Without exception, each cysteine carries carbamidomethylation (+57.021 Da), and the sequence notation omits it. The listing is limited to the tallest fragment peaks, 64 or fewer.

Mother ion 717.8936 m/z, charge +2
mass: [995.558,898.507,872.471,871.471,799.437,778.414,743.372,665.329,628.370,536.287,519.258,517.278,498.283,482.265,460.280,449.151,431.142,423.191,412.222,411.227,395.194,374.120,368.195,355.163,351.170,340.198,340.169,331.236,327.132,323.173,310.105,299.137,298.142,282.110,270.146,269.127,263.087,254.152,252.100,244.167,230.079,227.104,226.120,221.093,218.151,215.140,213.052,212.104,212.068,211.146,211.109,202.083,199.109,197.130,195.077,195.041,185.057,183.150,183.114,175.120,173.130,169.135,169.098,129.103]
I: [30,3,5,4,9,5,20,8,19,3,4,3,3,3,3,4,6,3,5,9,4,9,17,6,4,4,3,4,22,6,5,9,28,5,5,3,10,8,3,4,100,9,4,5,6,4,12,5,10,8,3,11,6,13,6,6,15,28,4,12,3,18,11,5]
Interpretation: DNPLPVGNPAELAK
Estimated probability: 0.99
Modified residues: none
Theoretical neutral mass: 1433.7514 Da
Share of listed intensity explained: 67%
Bond coverage: 9 of 13
Measured neutral mass: 1433.773 Da
Peak identities:
ion	m/z
y1-H2O	129.103
internal PA	169.098
internal PV-CO	169.135
internal PL-CO	183.150
internal PV	197.130
a2	202.083
internal PL	211.146
b2-H2O	212.068
internal NP	212.104
b2-NH3	213.052
y2	218.151
b2	230.079
internal PVG	254.152
internal GNP	269.127
internal PAE	298.142
a3	299.137
b3-NH3	310.105
b3	327.132
y3	331.236
internal PVGN	368.195
internal PAEL	411.227
b4-NH3	423.191
y4	460.280
internal PAELA	482.265
y10++	498.283
b5-H2O	519.258
internal PVGNPA	536.287
y6	628.370
y8	799.437
y9	898.507
y10	995.558

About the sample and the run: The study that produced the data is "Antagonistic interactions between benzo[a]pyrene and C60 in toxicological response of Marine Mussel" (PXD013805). Sample from Mytilus galloprovincialis. Sample conditions: material: digestive gland. Protease: trypsin. Acquisition was done on LTQ Orbitrap Velos.